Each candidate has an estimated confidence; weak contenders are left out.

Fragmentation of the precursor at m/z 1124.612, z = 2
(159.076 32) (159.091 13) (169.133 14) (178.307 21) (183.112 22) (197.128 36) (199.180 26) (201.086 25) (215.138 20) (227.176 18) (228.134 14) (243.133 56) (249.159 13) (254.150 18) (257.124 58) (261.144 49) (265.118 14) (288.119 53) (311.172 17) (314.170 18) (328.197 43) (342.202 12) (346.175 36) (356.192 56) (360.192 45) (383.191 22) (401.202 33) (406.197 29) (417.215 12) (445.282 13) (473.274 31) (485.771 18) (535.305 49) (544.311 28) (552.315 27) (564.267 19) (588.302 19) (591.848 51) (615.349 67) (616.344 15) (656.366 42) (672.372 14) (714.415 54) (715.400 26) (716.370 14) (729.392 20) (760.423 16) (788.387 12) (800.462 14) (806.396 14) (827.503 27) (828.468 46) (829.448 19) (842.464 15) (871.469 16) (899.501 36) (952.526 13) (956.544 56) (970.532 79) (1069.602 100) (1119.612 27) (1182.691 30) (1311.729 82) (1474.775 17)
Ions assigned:
- b3, 228.134
- y2-H2O, 243.133
- GAGA internal, 257.124
- y2, 261.144
- SAE internal, 288.119
- AEI internal, 314.170
- a5, 328.197
- VLE internal, 342.202
- b5, 356.192
- PVY internal, 360.192
- LSAE internal, 401.202
- LEY internal, 406.197
- PVYL internal, 473.274
- PVYLA internal, 544.311
- b7, 552.315
- PVYLAA internal, 615.349
- a9, 800.462
- b9, 828.468
- b10, 899.501
- b11-H2O, 952.526
- b11, 970.532
- b12, 1069.602
- b13, 1182.691
- b14, 1311.729
- b15, 1474.775
Interpretation: VGAGAPVYLAAVLEYLSAEILE, 0.99
Modified residues: none; Formula: C105H166N22O32; Theoretical neutral mass: 2247.2039 Da; Matched intensity: 53%; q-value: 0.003; Measured neutral mass: 2247.209 Da; Peptide ends: one end was not made by the enzyme; Residues whose order the peaks leave open: V1-A3, G4-A5, P6-V7, Y8-L9, L16-I20, L21-E22

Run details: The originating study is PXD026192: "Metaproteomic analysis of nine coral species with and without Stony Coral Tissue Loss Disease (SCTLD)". Conditions of this sample: organism: Meandrina meandrites; material: coral nubbin (tissue with skeleton). Cleavage enzyme: trypsin. Instrument: Orbitrap Fusion Lumos.